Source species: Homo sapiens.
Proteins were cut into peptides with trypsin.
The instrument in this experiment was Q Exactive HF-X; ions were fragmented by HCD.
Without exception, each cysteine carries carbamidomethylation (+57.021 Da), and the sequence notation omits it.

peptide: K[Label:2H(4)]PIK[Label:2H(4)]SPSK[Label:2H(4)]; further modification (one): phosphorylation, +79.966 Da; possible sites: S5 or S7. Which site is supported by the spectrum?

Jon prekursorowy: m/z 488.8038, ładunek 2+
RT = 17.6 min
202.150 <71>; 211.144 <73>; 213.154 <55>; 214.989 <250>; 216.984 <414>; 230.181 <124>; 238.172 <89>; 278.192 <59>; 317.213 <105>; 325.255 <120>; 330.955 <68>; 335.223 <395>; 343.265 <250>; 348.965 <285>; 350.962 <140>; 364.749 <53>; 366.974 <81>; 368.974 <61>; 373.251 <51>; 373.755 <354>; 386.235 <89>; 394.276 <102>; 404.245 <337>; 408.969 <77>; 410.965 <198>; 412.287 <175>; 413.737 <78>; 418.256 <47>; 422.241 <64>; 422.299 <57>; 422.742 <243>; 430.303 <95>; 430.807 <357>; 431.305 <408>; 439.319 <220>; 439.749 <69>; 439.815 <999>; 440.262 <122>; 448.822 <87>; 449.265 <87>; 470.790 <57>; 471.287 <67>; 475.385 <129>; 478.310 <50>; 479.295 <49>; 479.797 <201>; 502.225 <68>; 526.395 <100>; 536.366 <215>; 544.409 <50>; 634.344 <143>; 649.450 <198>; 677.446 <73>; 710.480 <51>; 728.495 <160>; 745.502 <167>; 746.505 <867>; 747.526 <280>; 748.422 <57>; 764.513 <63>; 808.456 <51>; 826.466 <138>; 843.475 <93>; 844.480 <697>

A fit to y2 at 238.172 and y3 at 335.223 is obtained with S5 and not with S7. S5 is the site: K[Label:2H(4)]PIK[Label:2H(4)]S[Phospho]PSK[Label:2H(4)].

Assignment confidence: very high
Peak labels:
439.815,precursor-98^2+
746.505,y7-98
844.480,y7
335.223,y3
373.755,y7-98^2+
404.245,y4-98
343.265,b3
422.742,y7^2+
536.366,y5-98
479.797,precursor-18^2+
649.450,y6-98
728.495,b7-98
634.344,y5
826.466,b7
475.385,b4
230.181,b2
325.255,b3-18
317.213,y3-18
238.172,y2
413.737,b7^2+
211.144,internal PI
502.225,y4
213.154,b2-17
364.749,b7-98^2+
808.456,b7-18
544.409,b5-98